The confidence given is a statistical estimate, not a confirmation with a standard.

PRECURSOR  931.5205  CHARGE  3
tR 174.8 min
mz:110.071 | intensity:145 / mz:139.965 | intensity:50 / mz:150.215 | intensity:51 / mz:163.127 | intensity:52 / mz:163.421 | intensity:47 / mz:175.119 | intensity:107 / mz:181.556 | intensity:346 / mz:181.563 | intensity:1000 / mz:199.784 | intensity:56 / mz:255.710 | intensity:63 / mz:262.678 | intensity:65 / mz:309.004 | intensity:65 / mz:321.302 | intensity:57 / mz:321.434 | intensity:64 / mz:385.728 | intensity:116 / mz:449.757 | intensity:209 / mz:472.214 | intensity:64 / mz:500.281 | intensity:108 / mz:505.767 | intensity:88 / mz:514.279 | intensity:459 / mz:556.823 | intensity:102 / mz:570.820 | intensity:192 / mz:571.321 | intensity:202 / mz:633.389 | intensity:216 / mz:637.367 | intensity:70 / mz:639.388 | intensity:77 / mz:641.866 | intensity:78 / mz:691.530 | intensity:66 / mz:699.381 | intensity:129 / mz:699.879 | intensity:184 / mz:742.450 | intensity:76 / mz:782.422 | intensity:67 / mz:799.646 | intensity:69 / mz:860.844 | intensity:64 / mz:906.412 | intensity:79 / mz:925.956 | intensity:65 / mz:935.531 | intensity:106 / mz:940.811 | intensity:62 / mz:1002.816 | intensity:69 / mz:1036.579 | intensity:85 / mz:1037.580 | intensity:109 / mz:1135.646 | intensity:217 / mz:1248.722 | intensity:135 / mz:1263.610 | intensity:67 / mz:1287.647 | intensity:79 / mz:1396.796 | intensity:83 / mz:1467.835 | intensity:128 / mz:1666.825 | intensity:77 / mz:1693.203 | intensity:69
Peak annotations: 110.071 immonium H | 175.119 y1 | 385.728 b4^2+ | 449.757 b5^2+ | 505.767 b6-NH3^2+ | 514.279 b6^2+ | 570.820 b7^2+ | 571.321 b7^2+ iso1 | 633.389 b3 | 637.367 y5 | 699.381 b9^2+ | 699.879 b9^2+ iso1 | 935.531 y8 | 1036.579 y9 | 1037.580 y9 iso1 | 1135.646 y10 | 1248.722 y11
Proposed peptides:
- [+304.2071]-LTNHQELWAFIVTNLASVYIR | confident, 99%
Error: +1.8 ppm
Backbone bonds with an ion: 12 of 20
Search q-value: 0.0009
Organism: Homo sapiens
Residues the ladder does not order: L1-N3, W8-A9, N14-A16, S17-I20

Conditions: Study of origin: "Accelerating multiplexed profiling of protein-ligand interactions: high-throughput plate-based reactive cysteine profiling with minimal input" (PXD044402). Sample organism: Homo sapiens. Sample conditions: strain: HEK293T; material: cell lysate; extract: DBIA-labelled cysteine peptides, streptavidin enrichment. Enzyme: trypsin. Instrument: Orbitrap Eclipse (fragmentation by HCD).